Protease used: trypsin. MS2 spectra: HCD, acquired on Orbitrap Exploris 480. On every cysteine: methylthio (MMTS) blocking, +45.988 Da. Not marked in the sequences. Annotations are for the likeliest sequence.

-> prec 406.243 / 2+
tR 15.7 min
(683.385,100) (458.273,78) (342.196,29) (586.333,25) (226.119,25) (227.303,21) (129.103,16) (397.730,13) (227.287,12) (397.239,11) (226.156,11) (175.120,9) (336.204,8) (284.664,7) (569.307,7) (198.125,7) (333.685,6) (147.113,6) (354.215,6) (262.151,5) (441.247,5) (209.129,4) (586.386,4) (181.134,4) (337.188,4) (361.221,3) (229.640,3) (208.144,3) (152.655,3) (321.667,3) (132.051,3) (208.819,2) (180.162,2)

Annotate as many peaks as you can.
y1 = 175.120, y2 = 262.151, y3 = 361.221, y4 = 458.273, y4^2+ = 229.640, y5 = 586.333, y6 = 683.385, y6^2+ = 342.196, b2 = 226.156, b3 = 354.215, y4-NH3 = 441.247, y5-NH3 = 569.307, y5-H2O^2+ = 284.664, y6-NH3^2+ = 333.685, b2-H2O = 208.144, b2-NH3 = 209.129, b3-H2O = 336.204, b3-NH3 = 337.188, precursor-H2O^2+ = 397.239, precursor-NH3^2+ = 397.730, internal PQ-CO = 198.125, internal PQ = 226.119

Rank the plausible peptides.
KPQPVSR
P(correct): 0.99

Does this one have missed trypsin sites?
It has none.